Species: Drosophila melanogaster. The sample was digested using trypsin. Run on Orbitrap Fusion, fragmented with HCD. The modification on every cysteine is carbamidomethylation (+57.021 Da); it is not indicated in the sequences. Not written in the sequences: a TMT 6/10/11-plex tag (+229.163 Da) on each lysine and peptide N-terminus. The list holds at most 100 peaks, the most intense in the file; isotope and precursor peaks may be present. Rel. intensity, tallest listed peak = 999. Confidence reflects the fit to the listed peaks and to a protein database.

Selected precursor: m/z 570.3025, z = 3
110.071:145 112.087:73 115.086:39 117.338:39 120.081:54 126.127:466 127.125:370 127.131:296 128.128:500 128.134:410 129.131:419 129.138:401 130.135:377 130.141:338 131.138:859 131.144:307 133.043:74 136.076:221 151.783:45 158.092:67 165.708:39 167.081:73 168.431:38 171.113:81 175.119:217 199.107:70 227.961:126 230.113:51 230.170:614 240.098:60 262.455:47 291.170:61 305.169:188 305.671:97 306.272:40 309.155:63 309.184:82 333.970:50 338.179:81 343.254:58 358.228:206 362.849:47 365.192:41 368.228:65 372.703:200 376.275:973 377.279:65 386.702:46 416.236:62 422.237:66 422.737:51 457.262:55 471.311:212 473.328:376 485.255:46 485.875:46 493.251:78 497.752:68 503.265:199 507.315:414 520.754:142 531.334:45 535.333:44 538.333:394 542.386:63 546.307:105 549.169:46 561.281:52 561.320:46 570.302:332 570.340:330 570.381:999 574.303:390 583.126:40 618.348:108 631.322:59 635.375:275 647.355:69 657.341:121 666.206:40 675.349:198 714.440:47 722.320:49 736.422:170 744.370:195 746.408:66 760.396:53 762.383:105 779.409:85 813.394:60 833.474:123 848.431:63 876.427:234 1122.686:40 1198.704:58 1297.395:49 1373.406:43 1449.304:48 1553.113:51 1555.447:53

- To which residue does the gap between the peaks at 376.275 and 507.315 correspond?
  Here the gap is 131.040, a match for methionine (M) with its residue mass of 131.040.

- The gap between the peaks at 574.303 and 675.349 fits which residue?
  The difference is 101.046, which corresponds to threonine (T), residue mass 101.048.

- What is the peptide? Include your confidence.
  GESATSNPTQMK (0.99)

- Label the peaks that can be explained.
  126.127 is reporter ion; 127.125 is reporter ion; 127.131 is reporter ion; 128.128 is reporter ion; 128.134 is reporter ion; 129.131 is reporter ion; 129.138 is reporter ion; 130.135 is reporter ion; 130.141 is reporter ion; 131.138 is reporter ion; 131.144 is reporter ion; 230.170 is intact tag; 376.275 is y1; 377.279 is y1 13C; 416.236 is b2; 485.255 is b3-H2O; 503.265 is b3; 507.315 is y2; 546.307 is a4; 570.302 is precursor 3+; 574.303 is b4; 618.348 is y3-NH3; 635.375 is y3; 647.355 is a5; 657.341 is b5-H2O; 675.349 is b5; 736.422 is y4; 744.370 is b6-H2O; 762.383 is b6; 833.474 is y5; 848.431 is a7; 876.427 is b7

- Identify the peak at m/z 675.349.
  m/z: 675.349 | Ion: b5 | Description: the first 5 residues (GESAT), charge 1+

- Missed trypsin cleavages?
  No site was missed.